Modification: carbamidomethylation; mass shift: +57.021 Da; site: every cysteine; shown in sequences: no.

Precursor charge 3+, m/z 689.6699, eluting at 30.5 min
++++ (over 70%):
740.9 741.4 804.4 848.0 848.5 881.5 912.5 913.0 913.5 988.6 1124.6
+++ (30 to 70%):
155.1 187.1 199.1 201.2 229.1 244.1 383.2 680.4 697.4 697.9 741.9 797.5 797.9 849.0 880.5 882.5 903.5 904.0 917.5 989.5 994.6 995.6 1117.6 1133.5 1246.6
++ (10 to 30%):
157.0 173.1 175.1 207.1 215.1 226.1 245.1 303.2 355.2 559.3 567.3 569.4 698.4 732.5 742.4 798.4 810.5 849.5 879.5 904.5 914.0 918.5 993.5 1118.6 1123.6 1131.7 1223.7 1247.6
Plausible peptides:
1) SGVETLSFEEAINEEEKR: 0.99
Molecular formula: C87H139N23O35; Monoisotopic mass: 2065.9804 Da; Precursor mass error: +3.6 ppm; Measured neutral mass: 2065.988 Da; Stretches of unproven order: S1-V3, N13-E16
Ions assigned: 175.1 = y1; 303.2 = y2; 804.4 = y6; 917.5 = y7; 988.6 = y8; 1117.6 = y9; 1246.6 = y10; 697.4 = y11^2; 740.9 = y12^2; 797.5 = y13^2; 848.0 = y14^2; 912.5 = y15^2; 244.1 = b3; 226.1 = b3-H2O; 355.2 = b4-H2O; 569.4 = b6-H2O; 680.4 = b13-H2O^2; 559.3 = y9^2 or a6; 918.5 = y7 iso1; 989.5 = y8 iso1; 1118.6 = y9 iso1; 1247.6 = y10 iso1

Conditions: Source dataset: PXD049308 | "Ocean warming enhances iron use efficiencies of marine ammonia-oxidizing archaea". The sample analysed here came from Nitrosopumilus maritimus SCM1. The sample: strain: SCM1; material: whole cells; medium: trace metal clean medium with 1 mM ammonia. Proteins were cut into peptides with trypsin. The instrument in this experiment was Orbitrap Fusion. Expect fragment mass errors of up to 0.5 m/z.